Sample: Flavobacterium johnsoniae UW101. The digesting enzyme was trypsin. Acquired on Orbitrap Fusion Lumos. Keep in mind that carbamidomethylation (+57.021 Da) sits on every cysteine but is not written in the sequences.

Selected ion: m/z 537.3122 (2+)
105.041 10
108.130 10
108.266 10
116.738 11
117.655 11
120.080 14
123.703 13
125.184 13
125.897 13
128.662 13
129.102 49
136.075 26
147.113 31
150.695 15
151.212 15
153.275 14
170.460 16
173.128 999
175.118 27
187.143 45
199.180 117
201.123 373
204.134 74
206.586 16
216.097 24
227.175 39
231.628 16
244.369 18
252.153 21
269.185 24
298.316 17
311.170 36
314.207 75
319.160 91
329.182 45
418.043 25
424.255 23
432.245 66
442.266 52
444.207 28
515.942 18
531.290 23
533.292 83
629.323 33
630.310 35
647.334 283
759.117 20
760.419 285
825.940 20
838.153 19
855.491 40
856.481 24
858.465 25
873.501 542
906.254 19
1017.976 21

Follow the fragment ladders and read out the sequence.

The uncharged mass of the precursor at m/z 537.3122 (2+) is 1072.610 Da.

With water plus a proton (19.018) as the starting point, the y ladder from the C-terminus reads:
y1 147.113: +128.095 = K
y2 204.134: +57.021 = G
y3 319.160: +115.026 = D
y4 432.245: +113.085 = L/I
y5 533.292: +101.047 = T
y6 647.334: +114.042 = N
y7 760.419: +113.085 = L/I
y8 873.501: +113.082 = L/I
Delta (MH+ - last y): 200.12 = perhaps L/I + S, or T + V (order unknown)

b ladder, read from the N-terminal end, beginning with a proton (1.007):
b2 201.123: +200.116 = perhaps L/I + S, or T + V (order unknown)
b3 314.207: +113.084 = L/I

That gives (200.116 Da)LLNTLDGK; these steps do not settle the rest. I and L are not distinguished.

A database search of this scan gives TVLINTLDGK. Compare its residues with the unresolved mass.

200.116 Da is TV, whose residues add up to 200.116.
The peptide's calculated mass is 1072.613 Da.

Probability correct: 0.99
Identified fragments: y1-H2O 129.102, y1 147.113, a2 173.128, int LI-CO 199.180, b2 201.123, y2 204.134, int NT 216.097, int LI 227.175, int INT-H2O 311.170, b3 314.207, y3 319.160, int INT 329.182, y4 432.245, int LINT 442.266, int NTLD 444.207, y5 533.292, y6-H2O 629.323, y6-NH3 630.310, y6 647.334, y7 760.419, y8-H2O 855.491, y8-NH3 856.481, y8 873.501